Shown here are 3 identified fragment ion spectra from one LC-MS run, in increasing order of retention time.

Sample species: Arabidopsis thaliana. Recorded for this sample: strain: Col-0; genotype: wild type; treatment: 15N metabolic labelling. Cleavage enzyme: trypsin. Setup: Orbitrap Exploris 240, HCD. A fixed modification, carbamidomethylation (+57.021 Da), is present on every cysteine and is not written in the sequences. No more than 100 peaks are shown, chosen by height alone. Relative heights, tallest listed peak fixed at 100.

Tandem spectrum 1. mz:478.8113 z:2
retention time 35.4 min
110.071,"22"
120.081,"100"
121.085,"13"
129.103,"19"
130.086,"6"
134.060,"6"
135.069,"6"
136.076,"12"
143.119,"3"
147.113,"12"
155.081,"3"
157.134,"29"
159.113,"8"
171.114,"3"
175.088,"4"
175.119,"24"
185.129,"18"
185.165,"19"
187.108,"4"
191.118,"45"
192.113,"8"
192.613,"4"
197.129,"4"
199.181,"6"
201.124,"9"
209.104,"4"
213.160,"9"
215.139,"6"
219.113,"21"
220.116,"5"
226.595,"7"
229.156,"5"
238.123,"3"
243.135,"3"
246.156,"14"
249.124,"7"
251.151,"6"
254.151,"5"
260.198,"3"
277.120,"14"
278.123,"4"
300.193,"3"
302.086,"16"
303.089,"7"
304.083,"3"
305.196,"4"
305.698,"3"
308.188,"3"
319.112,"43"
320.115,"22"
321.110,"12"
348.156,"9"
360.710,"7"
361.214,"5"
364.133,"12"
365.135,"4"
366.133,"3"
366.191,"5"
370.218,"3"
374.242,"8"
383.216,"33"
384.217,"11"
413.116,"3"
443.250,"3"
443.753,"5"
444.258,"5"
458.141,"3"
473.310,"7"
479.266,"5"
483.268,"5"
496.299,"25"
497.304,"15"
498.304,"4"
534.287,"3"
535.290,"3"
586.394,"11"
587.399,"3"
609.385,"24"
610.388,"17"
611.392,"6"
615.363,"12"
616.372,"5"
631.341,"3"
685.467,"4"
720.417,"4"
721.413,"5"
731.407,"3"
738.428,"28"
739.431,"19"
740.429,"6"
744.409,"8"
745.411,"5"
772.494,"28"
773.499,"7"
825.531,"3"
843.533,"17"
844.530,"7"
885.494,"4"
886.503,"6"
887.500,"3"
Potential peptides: {"IASVIVGGLK": "99%"}
Explained intensity: 18% | Residues the ladder does not order: none
Identified fragments:
m/z 129.10: y1-H2O
m/z 130.09: y1-NH3
m/z 147.11: y1
m/z 157.13: a2
m/z 185.13: b2
m/z 254.15: b3-H2O
m/z 260.20: y2
m/z 300.19: y3-NH3
m/z 374.24: y4
m/z 473.31: y5
m/z 586.39: y6
m/z 587.40: y6 iso1
m/z 685.47: y7
m/z 772.49: y8
m/z 773.50: y8 iso1
m/z 825.53: y9-H2O
m/z 843.53: y9
m/z 844.53: y9 iso1

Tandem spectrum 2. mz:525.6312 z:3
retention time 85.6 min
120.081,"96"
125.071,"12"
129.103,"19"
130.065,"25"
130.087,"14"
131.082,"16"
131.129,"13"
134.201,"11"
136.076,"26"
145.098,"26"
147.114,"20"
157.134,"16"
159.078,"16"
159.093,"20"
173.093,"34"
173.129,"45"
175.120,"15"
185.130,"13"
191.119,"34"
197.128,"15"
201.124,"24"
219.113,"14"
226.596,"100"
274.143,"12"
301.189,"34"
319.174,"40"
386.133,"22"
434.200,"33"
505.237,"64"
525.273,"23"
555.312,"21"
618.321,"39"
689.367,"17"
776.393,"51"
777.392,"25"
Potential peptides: {"TATLVSIISALADSGR": "99%"}
Explained intensity: 37% | Residues the ladder does not order: T1-A2, L4-I8, S14-G15
Identified fragments:
m/z 145.10: a2
m/z 173.09: b2
m/z 175.12: y1
m/z 274.14: b3
m/z 319.17: y3
m/z 434.20: y4
m/z 505.24: y5
m/z 555.31: b6-H2O
m/z 618.32: y6
m/z 689.37: y7
m/z 776.39: y8
m/z 777.39: y8 iso1

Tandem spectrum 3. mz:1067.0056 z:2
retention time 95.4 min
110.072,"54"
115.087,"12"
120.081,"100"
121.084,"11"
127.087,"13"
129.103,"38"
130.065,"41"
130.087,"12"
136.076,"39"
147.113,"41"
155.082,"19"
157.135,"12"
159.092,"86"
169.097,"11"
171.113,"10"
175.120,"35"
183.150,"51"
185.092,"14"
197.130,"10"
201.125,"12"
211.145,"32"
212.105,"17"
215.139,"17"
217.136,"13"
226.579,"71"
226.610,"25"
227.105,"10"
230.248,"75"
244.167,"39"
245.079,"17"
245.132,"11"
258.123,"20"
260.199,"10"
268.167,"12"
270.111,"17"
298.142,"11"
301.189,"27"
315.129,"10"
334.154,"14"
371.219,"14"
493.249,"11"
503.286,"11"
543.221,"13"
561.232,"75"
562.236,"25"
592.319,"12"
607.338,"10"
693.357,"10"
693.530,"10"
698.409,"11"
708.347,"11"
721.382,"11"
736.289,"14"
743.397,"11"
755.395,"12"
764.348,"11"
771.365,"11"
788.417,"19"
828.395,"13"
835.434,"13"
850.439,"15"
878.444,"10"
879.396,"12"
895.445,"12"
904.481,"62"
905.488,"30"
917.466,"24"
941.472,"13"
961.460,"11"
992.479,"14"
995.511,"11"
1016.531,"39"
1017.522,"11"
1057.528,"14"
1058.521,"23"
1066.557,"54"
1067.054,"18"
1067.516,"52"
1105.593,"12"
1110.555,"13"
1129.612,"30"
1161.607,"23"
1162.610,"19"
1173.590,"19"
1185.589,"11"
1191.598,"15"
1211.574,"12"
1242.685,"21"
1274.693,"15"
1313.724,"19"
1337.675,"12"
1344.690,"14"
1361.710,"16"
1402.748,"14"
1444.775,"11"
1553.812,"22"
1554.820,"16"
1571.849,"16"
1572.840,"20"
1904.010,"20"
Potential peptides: {"EDVTDEMALLVEGLDIGGEK": "90%"}
Explained intensity: 14% | Source protein: Monosaccharide-sensing protein 1 (MSSP1, Q96290) | Residues: 210-229 | Organism: Arabidopsis thaliana | Residues the ladder does not order: E1-D2, T4-E6, G13-D15, I16-E19
Identified fragments:
m/z 129.10: y1-H2O
m/z 130.09: y1-NH3
m/z 147.11: y1
m/z 245.08: b2
m/z 503.29: y5
m/z 788.42: y8
m/z 895.45: y17^2+
m/z 917.47: y9
m/z 1016.53: y10
m/z 1058.52: precursor-NH3^2+
m/z 1129.61: y11
m/z 1242.69: y12
m/z 1313.72: y13
m/z 1444.78: y14